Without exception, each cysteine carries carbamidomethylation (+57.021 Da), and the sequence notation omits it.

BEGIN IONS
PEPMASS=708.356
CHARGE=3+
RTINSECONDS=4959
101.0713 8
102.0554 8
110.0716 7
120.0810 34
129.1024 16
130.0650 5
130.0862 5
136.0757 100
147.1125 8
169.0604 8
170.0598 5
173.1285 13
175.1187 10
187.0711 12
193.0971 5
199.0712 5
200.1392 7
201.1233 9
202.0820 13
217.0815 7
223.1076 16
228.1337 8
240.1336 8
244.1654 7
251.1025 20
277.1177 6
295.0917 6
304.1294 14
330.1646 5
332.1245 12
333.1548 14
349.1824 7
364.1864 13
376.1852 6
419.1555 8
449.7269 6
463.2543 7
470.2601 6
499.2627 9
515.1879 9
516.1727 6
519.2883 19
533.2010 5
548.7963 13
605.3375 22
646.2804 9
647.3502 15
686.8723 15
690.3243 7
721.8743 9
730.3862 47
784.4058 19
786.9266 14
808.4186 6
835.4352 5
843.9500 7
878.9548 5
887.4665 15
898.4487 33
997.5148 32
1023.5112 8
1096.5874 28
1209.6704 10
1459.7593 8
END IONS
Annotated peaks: {"175.1187": "y1", "349.1824": "y3", "519.2883": "y5", "647.3502": "y6", "784.4058": "y7", "898.4487": "y8", "449.7269": "y8++", "997.5148": "y9", "499.2627": "y9++", "1096.5874": "y10", "548.7963": "y10++", "1209.6704": "y11", "605.3375": "y11++", "686.8723": "y12++", "1459.7593": "y13", "730.3862": "y13++", "786.9266": "y14++", "843.9500": "y15++", "887.4665": "y16++", "187.0711": "b2", "721.8743": "y13-NH3++", "835.4352": "y15-NH3++", "878.9548": "y16-NH3++", "169.0604": "b2-H2O", "332.1245": "b3-H2O", "419.1555": "b4-H2O", "533.2010": "b5-H2O", "646.2804": "b6-H2O", "102.0554": "a1", "173.1285": "internal IS-CO", "200.1392": "internal NI-CO", "201.1233": "internal IS", "202.0820": "internal SN", "223.1076": "internal YS-CO", "228.1337": "internal NI", "251.1025": "internal YS", "364.1864": "internal ISY", "463.2543": "internal SYIV", "101.0713": "Imm-Q", "110.0716": "Imm-H", "136.0757": "Imm-Y"}
Sequences that fit:
* EGYSNISYIVVNHQGISSR	firm, 99%
Chemical formula: C92H143N27O31
Intensity explained: 76%
Cleavages seen: 15 of 18
Measured neutral mass: 2122.046 Da

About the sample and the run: Species: Homo sapiens. Conditions of this sample: extract: depleted plasma, basic reversed-phase peptide fraction; fraction: 3. Enzyme: trypsin. MS2 fragmentation method: HCD.